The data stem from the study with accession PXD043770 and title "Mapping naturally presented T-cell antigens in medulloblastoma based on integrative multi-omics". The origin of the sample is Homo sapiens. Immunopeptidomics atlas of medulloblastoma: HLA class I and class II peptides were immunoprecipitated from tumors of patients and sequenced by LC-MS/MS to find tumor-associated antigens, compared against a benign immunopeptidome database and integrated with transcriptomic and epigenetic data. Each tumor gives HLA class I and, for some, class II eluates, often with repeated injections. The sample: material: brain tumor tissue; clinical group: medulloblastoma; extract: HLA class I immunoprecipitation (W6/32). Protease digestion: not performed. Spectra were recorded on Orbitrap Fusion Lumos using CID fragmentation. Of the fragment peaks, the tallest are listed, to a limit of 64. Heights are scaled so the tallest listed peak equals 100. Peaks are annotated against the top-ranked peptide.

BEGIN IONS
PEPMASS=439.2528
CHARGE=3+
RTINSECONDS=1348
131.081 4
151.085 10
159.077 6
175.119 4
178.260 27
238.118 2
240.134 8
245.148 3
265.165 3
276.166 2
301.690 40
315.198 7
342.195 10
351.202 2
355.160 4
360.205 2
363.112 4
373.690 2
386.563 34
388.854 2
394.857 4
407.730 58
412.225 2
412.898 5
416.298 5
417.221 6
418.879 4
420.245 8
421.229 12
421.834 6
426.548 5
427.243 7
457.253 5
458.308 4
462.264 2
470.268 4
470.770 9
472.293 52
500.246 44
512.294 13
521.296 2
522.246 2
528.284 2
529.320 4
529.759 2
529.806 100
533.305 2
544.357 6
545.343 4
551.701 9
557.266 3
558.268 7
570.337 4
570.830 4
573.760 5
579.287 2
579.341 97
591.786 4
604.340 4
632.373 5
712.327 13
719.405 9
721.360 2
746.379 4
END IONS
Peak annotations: 175.119 is y1, 416.298 is y3, 544.357 is y4, 472.293 is y8²⁺, 529.806 is y9²⁺, 579.341 is y10²⁺, 386.563 is y10³⁺, 420.245 is y11³⁺, 159.077 is b2, 521.296 is y9-NH3²⁺, 570.337 is y10-H2O²⁺, 570.830 is y10-NH3²⁺, 240.134 is b3-H2O, 355.160 is b4-H2O, 131.081 is a2, 457.253 is int(RTAQ)
Suggested sequence: GTVDARTAQKLR
ID confidence: secure, 99%
Elemental formula: C54H98N20O18
Intensity explained: 47%
Cleavages seen: 7 of 11
Protein match: Plectin (PLEC, Q15149)
Location: 4552-4563
Taxon: Homo sapiens
Neutral mass: 1314.737 Da